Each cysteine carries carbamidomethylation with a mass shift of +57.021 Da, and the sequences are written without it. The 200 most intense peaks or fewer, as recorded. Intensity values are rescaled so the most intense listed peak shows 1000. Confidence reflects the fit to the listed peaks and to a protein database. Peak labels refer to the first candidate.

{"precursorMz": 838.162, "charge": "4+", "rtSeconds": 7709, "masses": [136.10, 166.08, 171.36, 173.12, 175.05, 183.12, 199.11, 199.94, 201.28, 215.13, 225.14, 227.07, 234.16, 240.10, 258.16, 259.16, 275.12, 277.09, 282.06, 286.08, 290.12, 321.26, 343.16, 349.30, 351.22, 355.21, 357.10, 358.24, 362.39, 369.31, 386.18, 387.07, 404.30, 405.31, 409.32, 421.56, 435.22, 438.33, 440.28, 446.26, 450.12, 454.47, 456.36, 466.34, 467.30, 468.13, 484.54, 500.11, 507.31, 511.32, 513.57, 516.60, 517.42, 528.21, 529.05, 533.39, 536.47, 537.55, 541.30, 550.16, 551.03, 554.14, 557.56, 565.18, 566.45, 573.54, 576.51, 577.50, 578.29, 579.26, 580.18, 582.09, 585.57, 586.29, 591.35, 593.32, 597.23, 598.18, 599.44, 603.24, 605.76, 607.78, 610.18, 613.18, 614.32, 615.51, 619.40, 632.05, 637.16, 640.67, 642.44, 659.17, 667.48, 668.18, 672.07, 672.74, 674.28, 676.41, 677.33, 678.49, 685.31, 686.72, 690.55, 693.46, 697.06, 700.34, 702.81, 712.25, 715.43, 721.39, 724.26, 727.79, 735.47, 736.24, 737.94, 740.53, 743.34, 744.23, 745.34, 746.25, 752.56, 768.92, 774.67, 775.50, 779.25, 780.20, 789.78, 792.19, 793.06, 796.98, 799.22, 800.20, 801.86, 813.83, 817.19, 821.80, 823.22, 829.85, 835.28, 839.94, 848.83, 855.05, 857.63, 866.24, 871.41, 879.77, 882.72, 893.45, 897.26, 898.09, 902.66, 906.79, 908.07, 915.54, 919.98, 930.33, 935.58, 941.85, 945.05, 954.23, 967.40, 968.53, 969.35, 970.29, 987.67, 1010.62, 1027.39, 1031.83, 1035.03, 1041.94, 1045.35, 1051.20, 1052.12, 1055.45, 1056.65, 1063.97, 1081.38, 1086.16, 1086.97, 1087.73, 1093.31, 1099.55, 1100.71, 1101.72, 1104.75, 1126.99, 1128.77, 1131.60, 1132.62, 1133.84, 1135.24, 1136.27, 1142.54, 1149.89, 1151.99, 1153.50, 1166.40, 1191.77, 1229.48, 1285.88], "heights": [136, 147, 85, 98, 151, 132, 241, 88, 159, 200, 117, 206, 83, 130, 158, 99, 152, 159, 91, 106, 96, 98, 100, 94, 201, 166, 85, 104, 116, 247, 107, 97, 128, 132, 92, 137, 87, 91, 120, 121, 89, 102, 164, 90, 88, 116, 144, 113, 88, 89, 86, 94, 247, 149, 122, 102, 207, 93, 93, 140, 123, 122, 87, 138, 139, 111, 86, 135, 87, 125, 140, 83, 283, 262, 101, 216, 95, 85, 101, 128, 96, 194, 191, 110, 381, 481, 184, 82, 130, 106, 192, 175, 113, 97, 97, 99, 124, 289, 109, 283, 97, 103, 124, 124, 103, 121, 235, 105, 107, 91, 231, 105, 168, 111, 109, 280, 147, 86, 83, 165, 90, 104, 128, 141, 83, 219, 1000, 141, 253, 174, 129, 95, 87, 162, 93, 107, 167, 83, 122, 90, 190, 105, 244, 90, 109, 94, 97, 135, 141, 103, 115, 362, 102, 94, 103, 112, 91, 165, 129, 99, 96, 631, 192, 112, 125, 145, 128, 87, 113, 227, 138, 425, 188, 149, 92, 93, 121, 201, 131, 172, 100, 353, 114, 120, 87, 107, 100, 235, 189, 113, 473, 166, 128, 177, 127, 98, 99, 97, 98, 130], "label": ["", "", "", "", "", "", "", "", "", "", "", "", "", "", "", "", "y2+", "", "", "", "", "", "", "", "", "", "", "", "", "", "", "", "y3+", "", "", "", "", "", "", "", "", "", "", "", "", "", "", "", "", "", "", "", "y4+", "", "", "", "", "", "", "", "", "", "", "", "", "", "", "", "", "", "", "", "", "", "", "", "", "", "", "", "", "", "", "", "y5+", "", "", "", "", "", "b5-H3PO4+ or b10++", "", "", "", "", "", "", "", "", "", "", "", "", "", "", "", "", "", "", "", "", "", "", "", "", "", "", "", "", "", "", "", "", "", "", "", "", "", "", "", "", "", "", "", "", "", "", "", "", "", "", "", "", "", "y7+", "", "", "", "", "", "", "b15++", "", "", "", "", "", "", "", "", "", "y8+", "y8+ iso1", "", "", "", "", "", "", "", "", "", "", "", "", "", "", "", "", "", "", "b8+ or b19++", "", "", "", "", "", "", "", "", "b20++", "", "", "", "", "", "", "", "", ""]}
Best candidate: RRFS(ph)ITEEAIADNLDAAEDAIPEQPLEQK
Probability correct: 0.70
Other contenders: RRFSIT(ph)EEAIADNLDAAEDAIPEQPLEQK, 0.30
The doubt is over which residue is modified.
Organism: Saccharomyces cerevisiae

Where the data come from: Organism(s): Saccharomyces cerevisiae. Proteins were cut into peptides with trypsin. Measured on Orbitrap Fusion Lumos. Fragment tolerance: 0.5 m/z.